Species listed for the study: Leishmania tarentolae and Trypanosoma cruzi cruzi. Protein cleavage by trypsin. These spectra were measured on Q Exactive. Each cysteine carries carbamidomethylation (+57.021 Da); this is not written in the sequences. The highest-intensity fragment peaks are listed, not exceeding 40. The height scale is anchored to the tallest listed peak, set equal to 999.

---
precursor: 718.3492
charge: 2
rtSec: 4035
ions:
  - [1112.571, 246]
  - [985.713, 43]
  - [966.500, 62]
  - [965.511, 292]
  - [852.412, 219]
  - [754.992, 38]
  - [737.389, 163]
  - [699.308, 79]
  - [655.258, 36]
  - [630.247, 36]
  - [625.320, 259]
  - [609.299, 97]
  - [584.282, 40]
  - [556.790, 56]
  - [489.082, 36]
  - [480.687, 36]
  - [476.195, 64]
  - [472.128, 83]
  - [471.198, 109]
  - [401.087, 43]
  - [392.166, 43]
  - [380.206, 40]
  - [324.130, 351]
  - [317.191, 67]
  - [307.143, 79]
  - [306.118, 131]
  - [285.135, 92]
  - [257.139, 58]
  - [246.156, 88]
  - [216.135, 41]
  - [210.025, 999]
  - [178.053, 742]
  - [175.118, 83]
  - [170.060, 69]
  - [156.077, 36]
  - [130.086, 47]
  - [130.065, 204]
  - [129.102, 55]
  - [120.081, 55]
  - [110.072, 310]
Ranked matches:
1. GEHFLDKYEAAR (99%)
Mods: none; Error: -3.7 ppm; Explained intensity: 50%; Backbone bonds with an ion: 9 of 11; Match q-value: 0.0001; Observed mass: 1434.684 Da; Order not shown by the fragments: G1-E2, Y8-E9
Peak labels: 110.072: Imm-H; 120.081: Imm-F; 175.118: y1; 246.156: y2; 257.139: internal HF-CO; 285.135: internal HF; 306.118: b3-H2O; 317.191: y3; 324.130: b3; 471.198: b4; 556.790: y9^2; 584.282: b5; 609.299: y5; 625.320: y10^2; 699.308: b6; 737.389: y6; 852.412: y7; 965.511: y8; 1112.571: y9